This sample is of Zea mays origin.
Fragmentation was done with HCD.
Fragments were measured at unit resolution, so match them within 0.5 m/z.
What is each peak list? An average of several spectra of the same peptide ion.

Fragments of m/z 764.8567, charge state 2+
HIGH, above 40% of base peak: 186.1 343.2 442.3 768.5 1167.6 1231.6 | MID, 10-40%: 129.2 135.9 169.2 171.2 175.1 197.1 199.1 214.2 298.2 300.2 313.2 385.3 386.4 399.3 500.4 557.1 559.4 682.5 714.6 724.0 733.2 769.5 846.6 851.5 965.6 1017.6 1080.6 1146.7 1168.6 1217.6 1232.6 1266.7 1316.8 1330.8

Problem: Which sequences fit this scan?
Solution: TPVSDNM[+15.9949]PNDVPAR
Assignment confidence: secure

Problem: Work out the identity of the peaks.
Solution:
  175.1 y1
  343.2 y3
  442.3 y4
  768.5 y7
  1231.6 y11
  1330.8 y12
  714.6 y13++
  199.1 b2
  298.2 b3
  385.3 b4
  500.4 b5
  171.2 a2
  769.5 y7 isotope
  1232.6 y11 isotope

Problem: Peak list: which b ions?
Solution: b2, b3, b4 and b5.

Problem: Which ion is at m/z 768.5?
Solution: Identity of m/z 768.5: y7 - the last 7 residues (PNDVPAR), charge 1+.

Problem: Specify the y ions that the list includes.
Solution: y1, y3, y4, y7, y11, y12 and y13.